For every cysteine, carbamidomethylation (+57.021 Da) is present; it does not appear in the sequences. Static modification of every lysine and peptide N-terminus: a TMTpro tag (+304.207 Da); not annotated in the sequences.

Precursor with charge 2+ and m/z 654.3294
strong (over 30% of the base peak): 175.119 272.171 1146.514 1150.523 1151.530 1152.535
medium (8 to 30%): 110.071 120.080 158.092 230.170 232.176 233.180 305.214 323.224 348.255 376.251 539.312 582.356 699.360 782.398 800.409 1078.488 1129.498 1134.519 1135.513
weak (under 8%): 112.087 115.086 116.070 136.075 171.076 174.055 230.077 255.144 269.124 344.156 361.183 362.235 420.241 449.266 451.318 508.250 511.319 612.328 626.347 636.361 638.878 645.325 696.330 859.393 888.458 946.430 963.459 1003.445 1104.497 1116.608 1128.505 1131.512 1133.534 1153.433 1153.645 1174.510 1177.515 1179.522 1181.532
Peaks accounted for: y_1 +R at 175.12; y_3 +GE at 361.18; y_4 +F at 508.25; y_6 +ST at 696.33; y_7 +Y at 859.39; y_8 +S at 946.43; b_1 +G at 362.24; b_2 +S at 449.27; b_3 +Y at 612.33; b_4 +S at 699.36; b_5 +T at 800.41; b_8 +FGE at 1133.53; y_1-NH3 at 158.09; y_3-NH3 at 344.16; b_5-H2O at 782.40; parent-H2O++ at 645.33; imm(R-NH3) at 112.09; imm(F) at 120.08; imm(Y) at 136.08; cleaved tag at 305.21
Putative peptide: GSYSTFGER, probability 99%
Calculated mass: 1306.6478 Da
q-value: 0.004
Specificity: one end was not made by the enzyme
Stretches of unproven order: G7-E8

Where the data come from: The sample was sourced from Homo sapiens. The sample was digested using trypsin. Tandem mass spectra were obtained on Orbitrap Exploris 480 by means of HCD fragmentation.